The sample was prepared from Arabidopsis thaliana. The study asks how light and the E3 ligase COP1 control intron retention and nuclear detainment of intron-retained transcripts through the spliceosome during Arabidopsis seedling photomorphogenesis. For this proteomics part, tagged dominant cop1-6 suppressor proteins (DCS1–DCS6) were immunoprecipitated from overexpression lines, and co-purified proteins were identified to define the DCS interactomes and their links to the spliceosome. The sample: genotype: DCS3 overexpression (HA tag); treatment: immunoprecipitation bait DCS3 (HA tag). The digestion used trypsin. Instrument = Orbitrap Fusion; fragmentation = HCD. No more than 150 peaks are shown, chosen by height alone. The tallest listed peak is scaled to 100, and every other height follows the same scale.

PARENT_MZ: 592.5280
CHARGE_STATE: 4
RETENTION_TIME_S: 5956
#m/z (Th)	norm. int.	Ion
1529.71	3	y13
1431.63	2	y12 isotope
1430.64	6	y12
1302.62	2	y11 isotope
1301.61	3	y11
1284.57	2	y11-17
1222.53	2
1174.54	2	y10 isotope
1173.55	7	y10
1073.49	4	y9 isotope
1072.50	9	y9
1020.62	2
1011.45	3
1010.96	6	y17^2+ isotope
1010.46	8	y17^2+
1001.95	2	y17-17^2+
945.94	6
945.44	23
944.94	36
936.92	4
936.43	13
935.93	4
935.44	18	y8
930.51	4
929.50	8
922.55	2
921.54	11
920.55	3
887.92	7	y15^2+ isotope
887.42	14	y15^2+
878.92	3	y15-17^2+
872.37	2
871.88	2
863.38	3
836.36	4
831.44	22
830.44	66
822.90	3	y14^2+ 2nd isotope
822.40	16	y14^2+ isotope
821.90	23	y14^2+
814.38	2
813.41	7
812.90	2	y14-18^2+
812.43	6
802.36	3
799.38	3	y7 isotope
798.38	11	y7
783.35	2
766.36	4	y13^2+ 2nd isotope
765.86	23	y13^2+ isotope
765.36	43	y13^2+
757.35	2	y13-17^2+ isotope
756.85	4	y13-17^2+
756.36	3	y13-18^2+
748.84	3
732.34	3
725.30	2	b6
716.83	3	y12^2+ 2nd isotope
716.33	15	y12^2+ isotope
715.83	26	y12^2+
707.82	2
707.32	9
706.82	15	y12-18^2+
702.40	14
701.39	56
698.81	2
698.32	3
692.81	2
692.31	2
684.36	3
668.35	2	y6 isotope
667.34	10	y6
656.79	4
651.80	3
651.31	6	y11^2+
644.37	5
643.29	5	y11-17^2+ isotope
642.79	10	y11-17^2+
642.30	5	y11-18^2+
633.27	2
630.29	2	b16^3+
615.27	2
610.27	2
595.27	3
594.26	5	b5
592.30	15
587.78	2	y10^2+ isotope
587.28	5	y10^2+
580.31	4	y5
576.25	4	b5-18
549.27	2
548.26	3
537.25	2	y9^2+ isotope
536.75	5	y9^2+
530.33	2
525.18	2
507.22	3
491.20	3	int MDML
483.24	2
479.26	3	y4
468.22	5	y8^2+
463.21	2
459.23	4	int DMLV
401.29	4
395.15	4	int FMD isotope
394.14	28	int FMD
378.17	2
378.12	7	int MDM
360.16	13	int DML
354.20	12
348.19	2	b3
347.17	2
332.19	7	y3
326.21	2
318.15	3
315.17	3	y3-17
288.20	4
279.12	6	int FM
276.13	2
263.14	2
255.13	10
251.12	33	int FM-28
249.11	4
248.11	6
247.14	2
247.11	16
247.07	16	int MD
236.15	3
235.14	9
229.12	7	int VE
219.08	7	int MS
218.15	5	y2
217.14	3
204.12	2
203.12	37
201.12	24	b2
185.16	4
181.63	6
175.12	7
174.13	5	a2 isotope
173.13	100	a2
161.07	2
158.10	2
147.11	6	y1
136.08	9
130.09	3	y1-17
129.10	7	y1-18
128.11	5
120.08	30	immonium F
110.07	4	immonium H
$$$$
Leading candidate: TVFMDMLVEQTHHMSTFNAK - very high
Modified residues: none; Calculated mass: 2366.0857 Da; Explained intensity: 56%; Observed mass: 2366.083 Da; Stretches of unproven order: T1-V2, M4-D5